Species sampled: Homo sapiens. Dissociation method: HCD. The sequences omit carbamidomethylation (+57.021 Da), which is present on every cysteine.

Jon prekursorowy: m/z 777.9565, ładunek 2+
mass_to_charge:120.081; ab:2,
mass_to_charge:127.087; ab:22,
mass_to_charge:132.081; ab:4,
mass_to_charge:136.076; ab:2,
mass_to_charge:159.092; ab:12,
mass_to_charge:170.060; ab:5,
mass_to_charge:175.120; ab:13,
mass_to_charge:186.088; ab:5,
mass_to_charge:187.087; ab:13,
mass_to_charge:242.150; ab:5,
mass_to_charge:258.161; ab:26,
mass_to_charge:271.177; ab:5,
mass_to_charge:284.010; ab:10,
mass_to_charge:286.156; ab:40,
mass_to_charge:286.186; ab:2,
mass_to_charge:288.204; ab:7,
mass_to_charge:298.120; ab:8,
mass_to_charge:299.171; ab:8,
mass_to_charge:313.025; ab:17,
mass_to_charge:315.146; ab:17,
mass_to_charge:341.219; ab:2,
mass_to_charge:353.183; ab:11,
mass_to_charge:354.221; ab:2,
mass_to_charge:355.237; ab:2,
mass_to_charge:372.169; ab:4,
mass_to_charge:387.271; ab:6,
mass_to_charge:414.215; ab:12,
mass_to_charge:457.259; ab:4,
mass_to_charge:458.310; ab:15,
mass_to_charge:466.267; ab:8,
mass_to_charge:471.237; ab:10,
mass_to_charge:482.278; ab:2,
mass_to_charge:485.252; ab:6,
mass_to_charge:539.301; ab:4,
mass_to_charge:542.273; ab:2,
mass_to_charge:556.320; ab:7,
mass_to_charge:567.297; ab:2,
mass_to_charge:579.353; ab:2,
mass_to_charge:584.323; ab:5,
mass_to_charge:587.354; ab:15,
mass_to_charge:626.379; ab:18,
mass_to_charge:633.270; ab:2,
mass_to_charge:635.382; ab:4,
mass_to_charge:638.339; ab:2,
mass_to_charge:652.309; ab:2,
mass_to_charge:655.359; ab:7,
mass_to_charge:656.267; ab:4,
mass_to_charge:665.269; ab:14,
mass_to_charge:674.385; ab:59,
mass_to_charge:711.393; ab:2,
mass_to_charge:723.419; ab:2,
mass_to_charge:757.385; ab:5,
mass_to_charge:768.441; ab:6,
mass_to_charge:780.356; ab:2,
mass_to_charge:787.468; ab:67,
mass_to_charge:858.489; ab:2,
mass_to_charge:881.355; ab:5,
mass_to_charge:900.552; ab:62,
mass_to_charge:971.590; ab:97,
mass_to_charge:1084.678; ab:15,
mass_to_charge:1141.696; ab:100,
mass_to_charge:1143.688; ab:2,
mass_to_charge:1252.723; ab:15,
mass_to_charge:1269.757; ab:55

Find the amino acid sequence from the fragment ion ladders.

The precursor appears at m/z 777.9565 with charge 2+; its neutral mass is 1553.898 Da.

y series, C-terminal residue first, counted from water plus a proton (19.018):
y1 175.120: +156.102 = R
y2 288.204: +113.084 = L/I
y3 387.271: +99.067 = V
y4 458.310: +71.039 = A
y5 587.354: +129.044 = E
y6 674.385: +87.031 = S
y7 787.468: +113.083 = L/I
y8 900.552: +113.084 = L/I
y9 971.590: +71.038 = A
y10 1084.678: +113.088 = L/I
y11 1141.696: +57.018 = G
y12 1269.757: +128.061 = Q
Step from the final y ion to the whole peptide (MH+): 285.15 = a gap consistent with E + R, or V + W

The b series goes from the N-terminus, and its starting value is a proton (1.007):
b2 286.156: +285.149 = a gap consistent with E + R, or V + W
b3 414.215: +128.059 = Q
b4 471.237: +57.022 = G
b5 584.323: +113.086 = L/I
b6 655.359: +71.036 = A
b7 768.441: +113.082 = L/I

What the steps support is <gap 285.149>QGLALLSEAVLR; they leave the rest open. L is written for L/I.

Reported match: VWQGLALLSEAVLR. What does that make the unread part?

The gap of 285.149 is VW, calculated 285.148.
Its calculated mass is 1553.893 Da, and the precursor gives 1553.898.

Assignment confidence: 99%
Identified fragments: 159.09 [immonium W], 175.12 [y1], 186.09 [internal QG], 242.15 [internal GLA], 258.16 [a2], 271.18 [y2-NH3], 286.16 [b2], 288.20 [y2], 299.17 [internal QGL], 315.15 [internal WQ], 355.24 [internal GLAL], 372.17 [internal WQG], 387.27 [y3], 414.22 [b3], 458.31 [y4], 471.24 [b4], 485.25 [internal WQGL], 567.30 [b5-NH3], 584.32 [b5], 587.35 [y5], 626.38 [y12-H2O²⁺], 635.38 [y12²⁺], 655.36 [b6], 674.39 [y6], 768.44 [b7], 787.47 [y7], 900.55 [y8], 971.59 [y9], 1084.68 [y10], 1141.70 [y11], 1252.72 [y12-NH3], 1269.76 [y12]